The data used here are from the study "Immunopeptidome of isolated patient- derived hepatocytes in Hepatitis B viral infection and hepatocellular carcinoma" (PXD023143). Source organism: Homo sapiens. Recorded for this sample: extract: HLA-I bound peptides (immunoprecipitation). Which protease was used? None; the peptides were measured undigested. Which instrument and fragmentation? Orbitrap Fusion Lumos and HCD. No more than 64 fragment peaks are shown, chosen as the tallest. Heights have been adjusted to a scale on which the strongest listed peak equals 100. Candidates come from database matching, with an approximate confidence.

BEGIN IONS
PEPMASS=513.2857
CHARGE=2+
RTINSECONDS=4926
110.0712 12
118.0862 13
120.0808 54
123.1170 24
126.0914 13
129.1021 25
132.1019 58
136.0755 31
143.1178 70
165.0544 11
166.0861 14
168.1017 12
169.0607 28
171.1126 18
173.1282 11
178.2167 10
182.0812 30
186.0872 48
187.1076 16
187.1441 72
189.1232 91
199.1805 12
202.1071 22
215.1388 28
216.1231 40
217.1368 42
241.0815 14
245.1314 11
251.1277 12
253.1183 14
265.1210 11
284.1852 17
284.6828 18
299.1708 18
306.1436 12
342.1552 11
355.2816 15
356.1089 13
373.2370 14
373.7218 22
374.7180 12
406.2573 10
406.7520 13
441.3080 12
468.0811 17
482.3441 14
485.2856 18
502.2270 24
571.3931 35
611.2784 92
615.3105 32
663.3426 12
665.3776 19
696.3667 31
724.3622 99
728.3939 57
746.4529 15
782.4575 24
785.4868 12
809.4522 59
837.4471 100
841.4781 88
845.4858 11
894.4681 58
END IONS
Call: [Gln->pyro-Glu]-QEDVRLIGL - high, 99%
Modifications: cyclisation to pyroglutamate on the N-terminus; Formula: C45H76N12O15; Error: +1.5 ppm; Matched intensity: 38%; Protein: U5 small nuclear ribonucleoprotein 200 kDa helicase (SNRNP200, O75643); Residues: 643-651; Taxon: Homo sapiens; Residues whose order the peaks leave open: Q1-E2
Explained peaks: 132.1019 -> y1; 171.1126 -> y2-H2O; 189.1232 -> y2; 241.0815 -> b2; 306.1436 -> b5²⁺; 356.1089 -> b3; 482.3441 -> int VRLI; 571.3931 -> y5; 611.2784 -> b5; 696.3667 -> a6; 724.3622 -> b6; 785.4868 -> y7; 809.4522 -> a7; 837.4471 -> b7; 894.4681 -> b8